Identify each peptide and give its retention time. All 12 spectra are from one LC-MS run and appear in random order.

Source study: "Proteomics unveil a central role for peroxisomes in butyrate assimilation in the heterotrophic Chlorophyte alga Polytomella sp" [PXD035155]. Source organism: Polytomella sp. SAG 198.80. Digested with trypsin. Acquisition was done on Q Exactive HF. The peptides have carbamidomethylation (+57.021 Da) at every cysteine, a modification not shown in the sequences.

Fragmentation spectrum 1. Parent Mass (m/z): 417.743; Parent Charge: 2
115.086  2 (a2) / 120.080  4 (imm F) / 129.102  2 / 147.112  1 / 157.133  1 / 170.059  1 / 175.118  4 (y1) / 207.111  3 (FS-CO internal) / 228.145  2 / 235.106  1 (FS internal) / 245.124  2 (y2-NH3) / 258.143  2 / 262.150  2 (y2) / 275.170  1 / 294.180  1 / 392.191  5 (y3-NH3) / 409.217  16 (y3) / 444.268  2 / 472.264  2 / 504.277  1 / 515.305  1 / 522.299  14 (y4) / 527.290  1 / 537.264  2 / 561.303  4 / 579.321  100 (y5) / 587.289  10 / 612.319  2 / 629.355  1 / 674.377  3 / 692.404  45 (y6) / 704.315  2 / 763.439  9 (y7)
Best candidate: AALGIFSR
Posterior probability: 0.99
Alternative assignments: none in contention
Recorded at 27.8 min

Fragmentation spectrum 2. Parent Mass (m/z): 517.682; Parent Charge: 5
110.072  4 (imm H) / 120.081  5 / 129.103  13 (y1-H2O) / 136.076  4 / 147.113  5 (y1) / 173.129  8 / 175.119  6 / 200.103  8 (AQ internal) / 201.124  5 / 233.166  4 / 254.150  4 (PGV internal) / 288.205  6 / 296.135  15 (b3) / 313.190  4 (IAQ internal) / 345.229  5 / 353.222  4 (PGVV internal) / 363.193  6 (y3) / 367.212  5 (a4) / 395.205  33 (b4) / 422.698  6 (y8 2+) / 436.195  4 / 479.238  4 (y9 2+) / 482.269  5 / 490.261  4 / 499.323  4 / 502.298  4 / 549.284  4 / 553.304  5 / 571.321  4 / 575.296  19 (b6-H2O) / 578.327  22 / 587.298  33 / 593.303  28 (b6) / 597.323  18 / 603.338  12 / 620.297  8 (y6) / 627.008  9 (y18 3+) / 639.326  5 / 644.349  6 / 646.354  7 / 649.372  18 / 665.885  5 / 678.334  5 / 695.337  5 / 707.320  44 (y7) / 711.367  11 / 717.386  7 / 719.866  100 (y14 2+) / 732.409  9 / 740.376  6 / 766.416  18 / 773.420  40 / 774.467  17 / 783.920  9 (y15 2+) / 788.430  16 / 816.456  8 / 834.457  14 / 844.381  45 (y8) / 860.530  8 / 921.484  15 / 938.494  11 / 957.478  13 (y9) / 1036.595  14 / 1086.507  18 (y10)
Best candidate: ASHVPTIAQLKPGVVELHSGAESEK
Posterior probability: 0.99
Alternative assignments: none in contention
Recorded at 22.8 min

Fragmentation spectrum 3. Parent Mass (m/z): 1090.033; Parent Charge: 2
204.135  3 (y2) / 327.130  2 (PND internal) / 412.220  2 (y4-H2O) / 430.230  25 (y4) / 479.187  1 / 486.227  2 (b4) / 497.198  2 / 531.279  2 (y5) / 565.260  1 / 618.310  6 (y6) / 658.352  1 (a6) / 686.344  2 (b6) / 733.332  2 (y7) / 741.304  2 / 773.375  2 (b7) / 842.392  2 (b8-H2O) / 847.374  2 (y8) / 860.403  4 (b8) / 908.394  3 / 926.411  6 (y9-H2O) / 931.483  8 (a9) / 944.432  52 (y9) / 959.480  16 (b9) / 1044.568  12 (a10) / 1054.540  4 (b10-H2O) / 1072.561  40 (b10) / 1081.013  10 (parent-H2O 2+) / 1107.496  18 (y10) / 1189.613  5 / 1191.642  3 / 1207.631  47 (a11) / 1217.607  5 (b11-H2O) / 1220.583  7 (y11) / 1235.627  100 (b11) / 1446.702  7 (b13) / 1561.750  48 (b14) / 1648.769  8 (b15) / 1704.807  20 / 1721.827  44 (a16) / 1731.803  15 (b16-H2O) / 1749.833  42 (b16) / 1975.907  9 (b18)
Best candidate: ERAESISSVLYPNDSTPEGK
Posterior probability: 0.99
Alternative assignments: none in contention
Recorded at 23.2 min

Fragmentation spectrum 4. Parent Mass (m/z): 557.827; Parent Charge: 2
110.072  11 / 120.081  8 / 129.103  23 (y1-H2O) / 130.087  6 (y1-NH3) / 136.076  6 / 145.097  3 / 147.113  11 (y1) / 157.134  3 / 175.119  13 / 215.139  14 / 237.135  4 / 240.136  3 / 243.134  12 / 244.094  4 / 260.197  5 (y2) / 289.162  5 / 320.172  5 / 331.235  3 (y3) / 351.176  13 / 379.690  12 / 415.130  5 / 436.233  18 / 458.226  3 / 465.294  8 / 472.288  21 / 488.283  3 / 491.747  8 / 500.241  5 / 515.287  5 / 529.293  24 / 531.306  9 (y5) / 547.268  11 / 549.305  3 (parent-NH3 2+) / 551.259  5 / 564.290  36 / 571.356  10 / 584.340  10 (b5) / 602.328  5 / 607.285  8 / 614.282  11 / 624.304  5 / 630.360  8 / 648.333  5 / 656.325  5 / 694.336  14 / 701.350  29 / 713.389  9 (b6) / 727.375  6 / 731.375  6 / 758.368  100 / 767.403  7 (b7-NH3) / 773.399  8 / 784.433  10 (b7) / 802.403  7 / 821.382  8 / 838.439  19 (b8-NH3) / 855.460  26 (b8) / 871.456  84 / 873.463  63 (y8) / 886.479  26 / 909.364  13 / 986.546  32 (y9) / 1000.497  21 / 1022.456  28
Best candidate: KLDQVEAAIK
Posterior probability: 0.99
Alternative assignments: none in contention
Recorded at 13.2 min

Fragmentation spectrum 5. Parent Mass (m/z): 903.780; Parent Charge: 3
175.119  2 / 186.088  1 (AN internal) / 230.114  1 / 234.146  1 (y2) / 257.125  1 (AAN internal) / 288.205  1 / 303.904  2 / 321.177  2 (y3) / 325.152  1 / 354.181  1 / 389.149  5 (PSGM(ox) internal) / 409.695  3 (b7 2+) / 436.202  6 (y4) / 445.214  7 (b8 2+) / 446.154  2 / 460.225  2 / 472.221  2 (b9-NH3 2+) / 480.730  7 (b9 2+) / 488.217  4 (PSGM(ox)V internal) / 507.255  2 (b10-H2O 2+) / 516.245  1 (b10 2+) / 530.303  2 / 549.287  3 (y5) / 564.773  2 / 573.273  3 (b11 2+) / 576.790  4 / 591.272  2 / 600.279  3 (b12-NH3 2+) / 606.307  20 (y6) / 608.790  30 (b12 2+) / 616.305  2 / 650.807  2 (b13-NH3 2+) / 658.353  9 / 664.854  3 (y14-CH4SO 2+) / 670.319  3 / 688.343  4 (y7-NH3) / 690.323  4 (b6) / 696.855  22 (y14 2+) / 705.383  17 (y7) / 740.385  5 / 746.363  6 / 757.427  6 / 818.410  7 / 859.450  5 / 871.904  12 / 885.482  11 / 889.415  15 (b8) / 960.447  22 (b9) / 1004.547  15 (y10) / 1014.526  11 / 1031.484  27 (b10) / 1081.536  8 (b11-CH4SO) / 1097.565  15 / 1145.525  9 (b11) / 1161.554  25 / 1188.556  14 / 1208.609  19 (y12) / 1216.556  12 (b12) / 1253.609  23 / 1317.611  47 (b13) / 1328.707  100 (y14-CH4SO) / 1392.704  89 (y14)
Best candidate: IRGESM(ox)QAAANATPSGM(ox)VSIVGLDSSK
Posterior probability: 0.99
Alternative assignments: none in contention
Recorded at 21.3 min

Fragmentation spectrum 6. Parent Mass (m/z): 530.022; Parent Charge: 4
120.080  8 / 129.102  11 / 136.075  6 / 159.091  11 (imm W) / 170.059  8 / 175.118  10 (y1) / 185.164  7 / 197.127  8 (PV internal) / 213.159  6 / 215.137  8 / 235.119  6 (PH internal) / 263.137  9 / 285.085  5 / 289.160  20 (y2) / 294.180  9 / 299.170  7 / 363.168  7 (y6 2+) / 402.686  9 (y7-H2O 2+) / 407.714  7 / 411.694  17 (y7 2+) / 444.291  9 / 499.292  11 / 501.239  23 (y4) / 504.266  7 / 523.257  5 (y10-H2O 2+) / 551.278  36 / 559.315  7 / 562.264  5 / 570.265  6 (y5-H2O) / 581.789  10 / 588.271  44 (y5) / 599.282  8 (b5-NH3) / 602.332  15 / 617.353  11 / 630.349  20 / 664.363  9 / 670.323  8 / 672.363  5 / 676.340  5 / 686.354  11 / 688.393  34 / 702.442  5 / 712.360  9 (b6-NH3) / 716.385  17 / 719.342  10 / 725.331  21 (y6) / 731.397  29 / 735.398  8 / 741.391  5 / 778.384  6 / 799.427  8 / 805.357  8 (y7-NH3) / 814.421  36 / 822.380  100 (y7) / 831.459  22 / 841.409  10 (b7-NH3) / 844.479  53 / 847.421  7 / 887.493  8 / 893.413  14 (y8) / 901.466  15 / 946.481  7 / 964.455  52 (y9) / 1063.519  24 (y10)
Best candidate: WDVSKLEPVVAAPHSPDNR
Posterior probability: 0.99
Alternative assignments: none in contention
Recorded at 29.6 min

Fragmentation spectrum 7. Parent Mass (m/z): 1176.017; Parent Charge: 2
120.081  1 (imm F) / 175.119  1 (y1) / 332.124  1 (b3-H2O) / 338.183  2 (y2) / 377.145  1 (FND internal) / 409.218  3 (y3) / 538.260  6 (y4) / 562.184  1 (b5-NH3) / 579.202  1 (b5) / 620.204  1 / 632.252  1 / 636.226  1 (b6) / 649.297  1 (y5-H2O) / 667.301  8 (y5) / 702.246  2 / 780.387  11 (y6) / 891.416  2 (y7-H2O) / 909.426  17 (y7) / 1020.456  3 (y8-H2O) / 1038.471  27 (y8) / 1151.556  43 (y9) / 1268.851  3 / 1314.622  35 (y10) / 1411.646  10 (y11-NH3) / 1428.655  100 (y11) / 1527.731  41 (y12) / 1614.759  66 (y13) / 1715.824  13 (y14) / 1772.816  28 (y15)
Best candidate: DSFNDGTSVNYLEELEEAYR
Posterior probability: 0.99
Alternative assignments: none in contention
Recorded at 55.4 min

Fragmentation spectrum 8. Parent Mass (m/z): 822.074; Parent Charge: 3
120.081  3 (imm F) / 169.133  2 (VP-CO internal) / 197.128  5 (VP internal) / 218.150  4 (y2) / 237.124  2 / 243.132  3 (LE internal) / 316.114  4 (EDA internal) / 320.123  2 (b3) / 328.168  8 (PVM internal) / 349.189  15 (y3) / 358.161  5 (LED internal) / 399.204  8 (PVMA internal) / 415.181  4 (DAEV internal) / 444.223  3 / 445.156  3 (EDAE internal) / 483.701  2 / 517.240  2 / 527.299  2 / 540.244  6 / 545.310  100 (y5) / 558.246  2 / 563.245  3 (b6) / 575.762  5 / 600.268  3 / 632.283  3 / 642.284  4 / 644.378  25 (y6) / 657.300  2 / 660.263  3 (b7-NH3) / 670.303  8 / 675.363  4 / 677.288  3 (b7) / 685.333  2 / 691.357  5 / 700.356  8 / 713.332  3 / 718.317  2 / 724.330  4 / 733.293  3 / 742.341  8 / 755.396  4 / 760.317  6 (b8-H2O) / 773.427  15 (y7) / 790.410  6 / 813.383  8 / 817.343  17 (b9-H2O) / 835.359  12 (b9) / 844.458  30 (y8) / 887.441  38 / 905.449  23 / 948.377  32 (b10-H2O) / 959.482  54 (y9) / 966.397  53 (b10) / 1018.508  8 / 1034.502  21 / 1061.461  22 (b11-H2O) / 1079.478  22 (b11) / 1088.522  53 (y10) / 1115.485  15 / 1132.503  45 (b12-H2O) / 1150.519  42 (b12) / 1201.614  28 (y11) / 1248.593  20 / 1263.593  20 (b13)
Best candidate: FGDTAANTGMLALLEDAEVPVMAK
Posterior probability: 0.99
Alternative assignments: none in contention
Recorded at 63.1 min

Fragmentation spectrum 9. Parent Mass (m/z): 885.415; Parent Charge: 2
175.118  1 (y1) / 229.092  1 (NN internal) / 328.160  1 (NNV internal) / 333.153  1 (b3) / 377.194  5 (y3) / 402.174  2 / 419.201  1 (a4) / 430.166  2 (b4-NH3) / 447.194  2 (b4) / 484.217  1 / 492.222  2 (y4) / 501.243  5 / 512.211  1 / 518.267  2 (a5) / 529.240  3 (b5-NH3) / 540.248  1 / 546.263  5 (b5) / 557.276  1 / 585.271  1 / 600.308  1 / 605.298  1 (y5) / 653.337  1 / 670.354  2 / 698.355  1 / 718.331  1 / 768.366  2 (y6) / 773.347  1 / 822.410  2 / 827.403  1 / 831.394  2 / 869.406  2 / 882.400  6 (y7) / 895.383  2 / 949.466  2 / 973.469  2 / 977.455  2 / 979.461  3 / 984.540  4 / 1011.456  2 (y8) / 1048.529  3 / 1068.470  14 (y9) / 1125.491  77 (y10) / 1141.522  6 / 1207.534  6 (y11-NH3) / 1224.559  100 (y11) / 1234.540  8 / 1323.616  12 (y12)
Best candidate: FANNVVGGENYIDMAR
Posterior probability: 0.99
Alternative assignments: none in contention
Recorded at 32.0 min

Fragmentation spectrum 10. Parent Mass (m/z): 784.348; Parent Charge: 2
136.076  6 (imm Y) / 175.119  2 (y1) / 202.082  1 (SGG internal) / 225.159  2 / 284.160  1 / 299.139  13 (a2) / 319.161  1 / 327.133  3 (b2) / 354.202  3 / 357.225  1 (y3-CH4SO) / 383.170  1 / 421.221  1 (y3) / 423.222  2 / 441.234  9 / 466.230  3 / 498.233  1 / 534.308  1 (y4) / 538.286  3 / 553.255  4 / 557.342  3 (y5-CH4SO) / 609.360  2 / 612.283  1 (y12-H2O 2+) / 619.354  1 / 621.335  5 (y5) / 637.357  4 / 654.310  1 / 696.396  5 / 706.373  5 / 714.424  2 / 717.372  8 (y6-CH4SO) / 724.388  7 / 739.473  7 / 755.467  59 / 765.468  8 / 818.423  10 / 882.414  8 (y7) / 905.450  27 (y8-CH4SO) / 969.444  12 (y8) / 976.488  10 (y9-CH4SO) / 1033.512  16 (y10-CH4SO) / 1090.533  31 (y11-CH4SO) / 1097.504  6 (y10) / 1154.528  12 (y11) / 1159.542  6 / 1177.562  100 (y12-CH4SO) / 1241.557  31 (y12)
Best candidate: YYSGGASTCSIVM(ox)R
Posterior probability: 0.99
Alternative assignments: none in contention
Recorded at 14.3 min

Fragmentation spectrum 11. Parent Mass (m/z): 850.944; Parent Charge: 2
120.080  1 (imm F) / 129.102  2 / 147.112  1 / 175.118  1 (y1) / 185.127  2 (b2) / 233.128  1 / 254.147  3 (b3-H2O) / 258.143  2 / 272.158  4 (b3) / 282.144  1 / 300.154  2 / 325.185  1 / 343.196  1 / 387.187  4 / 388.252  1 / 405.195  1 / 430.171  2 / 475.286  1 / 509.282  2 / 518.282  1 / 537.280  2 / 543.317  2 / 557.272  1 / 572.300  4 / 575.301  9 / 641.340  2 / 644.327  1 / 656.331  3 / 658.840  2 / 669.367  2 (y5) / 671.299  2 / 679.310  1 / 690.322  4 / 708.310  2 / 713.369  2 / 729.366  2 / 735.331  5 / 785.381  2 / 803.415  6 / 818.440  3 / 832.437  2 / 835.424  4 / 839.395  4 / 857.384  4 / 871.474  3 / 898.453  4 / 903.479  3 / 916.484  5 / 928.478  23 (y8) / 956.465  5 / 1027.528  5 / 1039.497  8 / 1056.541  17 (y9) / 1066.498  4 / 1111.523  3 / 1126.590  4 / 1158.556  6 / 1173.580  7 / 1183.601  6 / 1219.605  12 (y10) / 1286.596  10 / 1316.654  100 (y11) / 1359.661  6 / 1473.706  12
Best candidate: LASLPYQGTTSFFIR
Posterior probability: 0.99
Alternative assignments: none in contention
Recorded at 46.4 min

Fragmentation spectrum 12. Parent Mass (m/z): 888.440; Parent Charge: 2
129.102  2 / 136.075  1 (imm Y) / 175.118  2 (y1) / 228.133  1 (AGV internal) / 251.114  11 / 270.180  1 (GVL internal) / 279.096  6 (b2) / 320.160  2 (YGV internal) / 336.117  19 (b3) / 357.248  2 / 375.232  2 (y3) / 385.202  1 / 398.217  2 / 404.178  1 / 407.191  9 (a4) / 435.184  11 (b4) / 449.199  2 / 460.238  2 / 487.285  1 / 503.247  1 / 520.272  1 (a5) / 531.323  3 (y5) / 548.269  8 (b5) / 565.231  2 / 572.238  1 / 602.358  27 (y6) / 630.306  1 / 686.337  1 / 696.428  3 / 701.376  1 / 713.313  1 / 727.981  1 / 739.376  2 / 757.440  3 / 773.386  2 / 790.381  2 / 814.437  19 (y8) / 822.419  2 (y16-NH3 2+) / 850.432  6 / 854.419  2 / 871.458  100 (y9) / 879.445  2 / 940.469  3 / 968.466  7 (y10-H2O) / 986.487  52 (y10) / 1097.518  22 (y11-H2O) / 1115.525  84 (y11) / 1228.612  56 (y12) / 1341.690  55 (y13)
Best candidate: DYGVLIEDGPDAGVSLR
Posterior probability: 0.99
Alternative assignments: none in contention
Recorded at 38.9 min